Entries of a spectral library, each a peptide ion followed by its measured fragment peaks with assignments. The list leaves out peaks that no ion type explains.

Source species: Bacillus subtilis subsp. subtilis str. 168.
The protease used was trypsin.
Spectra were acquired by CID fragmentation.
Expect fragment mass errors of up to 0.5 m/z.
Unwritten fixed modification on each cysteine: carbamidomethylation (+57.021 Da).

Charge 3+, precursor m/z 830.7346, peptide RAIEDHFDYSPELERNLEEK
1) 276.2 9 y2
2) 493.0 64 b8 2+
3) 585.3 86 b5
4) 586.4 21 b5 13C
5) 609.1 40 b10-H2O 2+
6) 618.1 23 b10 2+
7) 629.1 35 y10 2+
8) 722.4 23 b6
9) 723.4 11 b6 13C
10) 754.2 93 y12 2+
11) 788.4 17 y6
12) 917.6 10 y7
13) 953.7 85 y15 2+
14) 984.5 61 b8
15) 985.5 31 b8 13C
16) 1030.7 17 y8
17) 1099.9 25 b18-NH3 2+
18) 1108.4 100 b18 2+
19) 1147.7 8 b9
20) 1172.9 56 b19 2+
21) 1234.7 10 b10
22) 1256.8 37 y10
23) 1257.8 21 y10 13C
Reliability: secure